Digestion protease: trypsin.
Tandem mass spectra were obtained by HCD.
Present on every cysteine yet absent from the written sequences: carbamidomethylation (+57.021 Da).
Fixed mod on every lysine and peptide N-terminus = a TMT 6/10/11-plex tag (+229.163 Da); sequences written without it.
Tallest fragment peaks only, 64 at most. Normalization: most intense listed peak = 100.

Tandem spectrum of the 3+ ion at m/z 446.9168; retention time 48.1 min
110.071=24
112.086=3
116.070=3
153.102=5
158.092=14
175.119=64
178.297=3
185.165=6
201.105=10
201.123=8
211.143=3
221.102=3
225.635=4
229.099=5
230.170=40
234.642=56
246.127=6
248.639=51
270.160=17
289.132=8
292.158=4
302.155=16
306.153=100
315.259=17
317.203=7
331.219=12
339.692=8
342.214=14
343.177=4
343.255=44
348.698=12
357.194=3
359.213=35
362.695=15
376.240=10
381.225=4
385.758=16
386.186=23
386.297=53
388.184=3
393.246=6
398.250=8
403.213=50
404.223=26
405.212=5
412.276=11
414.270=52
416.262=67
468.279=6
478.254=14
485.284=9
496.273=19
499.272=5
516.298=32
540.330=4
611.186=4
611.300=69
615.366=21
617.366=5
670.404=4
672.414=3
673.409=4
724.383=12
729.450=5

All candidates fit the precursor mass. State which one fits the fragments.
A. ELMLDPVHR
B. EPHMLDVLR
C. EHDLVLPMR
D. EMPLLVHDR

Candidate C. Count the b and y ions that match: 2 for A, 2 for B, 10 for C and 2 for D.

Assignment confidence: 0.99
Peak annotations: 110.071 immonium H; 112.086 immonium R-NH3; 158.092 y1-NH3; 175.119 y1; 201.105 internal PM-CO; 211.143 internal LP; 229.099 internal PM; 230.170 tag ion; 248.639 b2 2+; 289.132 y2-NH3; 331.219 a1; 359.213 b1; 362.695 b4 2+; 386.186 y3-NH3; 403.213 y3; 468.279 a2; 496.273 b2; 499.272 y4-NH3; 516.298 y4; 611.300 b3; 615.366 y5; 724.383 b4